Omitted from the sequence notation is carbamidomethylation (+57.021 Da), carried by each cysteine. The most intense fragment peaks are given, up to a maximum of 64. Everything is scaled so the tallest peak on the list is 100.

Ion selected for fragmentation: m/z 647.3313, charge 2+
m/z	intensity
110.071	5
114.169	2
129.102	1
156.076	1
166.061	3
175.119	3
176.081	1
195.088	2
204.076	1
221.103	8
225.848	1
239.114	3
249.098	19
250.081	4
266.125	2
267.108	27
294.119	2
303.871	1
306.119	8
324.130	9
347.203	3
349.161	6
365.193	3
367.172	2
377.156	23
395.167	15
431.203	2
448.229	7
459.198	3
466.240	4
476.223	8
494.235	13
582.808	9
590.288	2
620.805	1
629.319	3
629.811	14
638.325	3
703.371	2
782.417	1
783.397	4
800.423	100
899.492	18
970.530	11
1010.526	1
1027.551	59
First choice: EHGAVPLNEATR
ID confidence: secure, 99%
Other possibilities: n/a
Modified residues: none
Molecular formula: C54H88N18O19
Calculated mass: 1292.6473 Da
Share of listed intensity explained: 85%
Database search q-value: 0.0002
Protein: UBX domain-containing protein 2B (UBXN2B, Q14CS0)
Residues: 94-105
Taxon: Homo sapiens
Neutral mass: 1292.648 Da
Peaks accounted for:
ion	m/z
y1	175.119
y3	347.203
y5	590.288
y6	703.371
y7	800.423
y8	899.492
y9	970.530
y10	1027.551
y11++	582.808
b2	267.108
b3	324.130
b4	395.167
b5	494.235
y7-H2O	782.417
y7-NH3	783.397
y10-NH3	1010.526
b2-H2O	249.098
b3-H2O	306.119
b4-H2O	377.156
b5-H2O	476.223
a2	239.114
a4	367.172
a5	466.240
p-H2O++	638.325
internal-HG	195.088
internal-HGA	266.125
internal-HGAV	365.193
H immonium	110.071

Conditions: organism=Homo sapiens. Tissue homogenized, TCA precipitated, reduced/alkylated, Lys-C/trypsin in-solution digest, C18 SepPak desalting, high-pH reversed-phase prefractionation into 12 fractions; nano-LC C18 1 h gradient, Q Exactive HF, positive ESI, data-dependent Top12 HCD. Sample conditions: material: right atrium biopsy; clinical group: mitral valve regurgitation; fraction: 1. Digestion enzyme: trypsin. The method of fragmentation was HCD.